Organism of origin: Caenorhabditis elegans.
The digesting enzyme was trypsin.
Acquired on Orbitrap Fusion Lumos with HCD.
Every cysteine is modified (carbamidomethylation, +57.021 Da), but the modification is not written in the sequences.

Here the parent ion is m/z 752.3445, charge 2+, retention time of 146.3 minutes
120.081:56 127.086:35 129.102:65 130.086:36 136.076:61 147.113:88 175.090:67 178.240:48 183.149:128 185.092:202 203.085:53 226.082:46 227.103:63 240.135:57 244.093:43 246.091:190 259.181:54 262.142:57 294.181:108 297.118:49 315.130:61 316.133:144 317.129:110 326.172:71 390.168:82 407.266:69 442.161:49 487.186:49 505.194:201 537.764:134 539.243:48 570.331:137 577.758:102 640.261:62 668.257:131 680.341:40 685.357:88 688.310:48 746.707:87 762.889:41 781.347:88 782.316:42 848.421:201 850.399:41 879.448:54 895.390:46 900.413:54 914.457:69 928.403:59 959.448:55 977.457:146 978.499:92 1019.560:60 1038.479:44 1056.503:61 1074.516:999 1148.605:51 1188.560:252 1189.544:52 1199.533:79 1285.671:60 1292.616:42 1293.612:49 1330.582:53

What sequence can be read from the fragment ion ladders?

The precursor's neutral mass is 1502.674 Da, given m/z 752.3445 and charge 2+.

The y series is read from the C-terminus and starts from water plus a proton (19.018):
y1 147.113: +128.095 = K
y2 294.181: +147.068 = F
y3 407.266: +113.085 = L/I
y4 570.331: +163.065 = Y
y5 685.357: +115.026 = D
y6 848.421: +163.064 = Y
y7 977.457: +129.036 = E
y8 1074.516: +97.059 = P
y9 1188.560: +114.044 = N
Delta mass, final y ion to intact peptide (MH+): 315.12 = a mass that would fit E + W

Series: b; read from: N-terminus; start: a proton (1.007):
b2 185.092: +184.085 = a mass that would fit P + S
b3 316.133: +131.041 = M

So far the sequence reads (184.085 Da)MNPEYDYLFK, with masses in place of the unread parts. Any L could be I.

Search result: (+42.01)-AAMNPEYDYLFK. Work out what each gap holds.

(+42.01)-AA accounts for the 184.085 gap (calc. 184.085).
Total: 1502.675 Da calculated, 1502.674 Da from the precursor.

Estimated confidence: 0.99
Peak annotations: 120.081 [imm(F)] | 129.102 [y1-H2O] | 130.086 [y1-NH3] | 136.076 [imm(Y)] | 147.113 [y1] | 175.090 [internal-AM-CO] | 185.092 [b2] | 203.085 [internal-AM] | 227.103 [internal-PE] | 246.091 [internal-MN] | 294.181 [y2] | 316.133 [b3] | 317.129 [internal-AMN] | 390.168 [internal-PEY] | 407.266 [y3] | 442.161 [internal-YDY] | 505.194 [internal-PEYD] | 537.764 [y8^2] | 570.331 [y4] | 668.257 [internal-PEYDY] | 685.357 [y5] | 781.347 [internal-PEYDYL] | 848.421 [y6] | 959.448 [y7-H2O] | 977.457 [y7] | 1056.503 [y8-H2O] | 1074.516 [y8] | 1188.560 [y9]